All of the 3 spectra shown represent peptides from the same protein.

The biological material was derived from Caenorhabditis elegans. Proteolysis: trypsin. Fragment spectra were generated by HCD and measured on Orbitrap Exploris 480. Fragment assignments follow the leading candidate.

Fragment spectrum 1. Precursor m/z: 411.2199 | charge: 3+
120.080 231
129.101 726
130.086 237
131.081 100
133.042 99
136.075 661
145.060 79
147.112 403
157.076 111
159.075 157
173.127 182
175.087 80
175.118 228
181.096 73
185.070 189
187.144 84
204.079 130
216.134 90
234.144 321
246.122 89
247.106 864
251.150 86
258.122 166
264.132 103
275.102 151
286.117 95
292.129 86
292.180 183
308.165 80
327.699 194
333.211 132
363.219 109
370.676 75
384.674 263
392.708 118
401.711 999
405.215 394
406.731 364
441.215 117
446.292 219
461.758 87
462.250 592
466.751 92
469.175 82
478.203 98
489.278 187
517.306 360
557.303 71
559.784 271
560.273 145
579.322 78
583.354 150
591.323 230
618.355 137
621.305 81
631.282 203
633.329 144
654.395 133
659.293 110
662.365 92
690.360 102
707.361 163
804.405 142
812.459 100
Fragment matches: y1 at 147.112, y2 at 234.144, y3 at 333.211, y4 at 446.292, y5 at 583.354, y5++ at 292.180, y6 at 654.395, y6++ at 327.699, y7++ at 363.219, y8 at 812.459, y8++ at 406.731, b2 at 292.129, y1-H2O at 129.101, y1-NH3 at 130.086, y2-H2O at 216.134, y9-H2O++ at 461.758, y9-NH3++ at 462.250, b2-NH3 at 275.102, b6-H2O at 631.282, b7-H2O++ at 384.674, b8-H2O++ at 441.215, a2 at 264.132, precursor-H2O+++ at 405.215, int. SA-CO at 131.081, int. SA at 159.075, int. HL at 251.150, immonium Y at 136.075
Peptide candidates:
#1 QYQSAAHLVSK, 99%

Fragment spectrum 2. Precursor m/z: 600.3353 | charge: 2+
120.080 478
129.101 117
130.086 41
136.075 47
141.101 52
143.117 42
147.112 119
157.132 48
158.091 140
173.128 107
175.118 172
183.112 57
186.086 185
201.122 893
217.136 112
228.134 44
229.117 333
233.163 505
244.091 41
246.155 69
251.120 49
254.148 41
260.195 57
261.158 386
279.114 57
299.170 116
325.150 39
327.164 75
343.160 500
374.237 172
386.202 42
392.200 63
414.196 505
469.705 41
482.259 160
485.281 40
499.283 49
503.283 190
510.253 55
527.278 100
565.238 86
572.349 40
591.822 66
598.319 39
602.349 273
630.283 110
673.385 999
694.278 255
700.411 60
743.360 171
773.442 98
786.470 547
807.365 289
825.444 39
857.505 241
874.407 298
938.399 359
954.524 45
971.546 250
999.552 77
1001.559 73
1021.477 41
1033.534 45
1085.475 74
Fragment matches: y1 at 147.112, y2 at 260.195, y3 at 374.237, y4 at 503.283, y5 at 602.349, y6 at 673.385, y7 at 786.470, y8 at 857.505, y9 at 971.546, b2 at 229.117, b3 at 343.160, b4 at 414.196, b5 at 527.278, b6 at 598.319, y1-H2O at 129.101, y1-NH3 at 130.086, y9-NH3 at 954.524, b3-H2O at 325.150, b5-NH3 at 510.253, a2 at 201.122, a4 at 386.202, a5 at 499.283, precursor-NH3++ at 591.822, int. NA-CO at 158.091, int. NA at 186.086, int. LN at 228.134, int. EN at 244.091, int. LNA at 299.170
Peptide candidates:
#1 DLNAIAVENIK, 99%

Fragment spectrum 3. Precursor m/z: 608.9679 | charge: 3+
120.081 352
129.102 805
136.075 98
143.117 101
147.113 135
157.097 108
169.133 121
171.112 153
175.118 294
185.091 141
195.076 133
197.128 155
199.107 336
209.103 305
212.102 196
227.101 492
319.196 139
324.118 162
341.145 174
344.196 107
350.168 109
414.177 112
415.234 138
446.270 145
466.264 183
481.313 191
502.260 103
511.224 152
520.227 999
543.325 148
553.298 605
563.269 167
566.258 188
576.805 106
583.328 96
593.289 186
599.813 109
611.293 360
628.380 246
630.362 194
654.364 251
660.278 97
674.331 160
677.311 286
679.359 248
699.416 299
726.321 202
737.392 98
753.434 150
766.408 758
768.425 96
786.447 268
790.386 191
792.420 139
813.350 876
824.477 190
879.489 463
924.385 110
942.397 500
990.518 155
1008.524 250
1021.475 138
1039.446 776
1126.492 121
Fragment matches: y1 at 175.118, y4 at 611.293, y5 at 726.321, y6 at 813.350, y7 at 942.397, y8 at 1039.446, y8++ at 520.227, b2 at 157.097, b5 at 481.313, b6 at 628.380, b7 at 699.416, b8 at 786.447, y7-H2O at 924.385, y8-H2O++ at 511.224, a2 at 129.102, int. PV-CO at 169.133, int. SP at 185.091, int. PV at 197.128, int. PE-CO at 199.107, int. PE at 227.101, int. PVF at 344.196, int. PVFA at 415.234, immonium F at 120.081, immonium Y at 136.075
Peptide candidates:
#1 GVKPVFASPESDC(+57.02)YLR, 99%

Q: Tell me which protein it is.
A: 26S proteasome non-ATPase regulatory subunit 3 (rpn-3, Q04908).

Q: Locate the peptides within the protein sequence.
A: DLNAIAVENIK (30-40), GVKPVFASPESDCYLR (121-136), QYQSAAHLVSK (231-241).

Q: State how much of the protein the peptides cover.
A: The coverage comes to 38 of 504 residues, or 8%.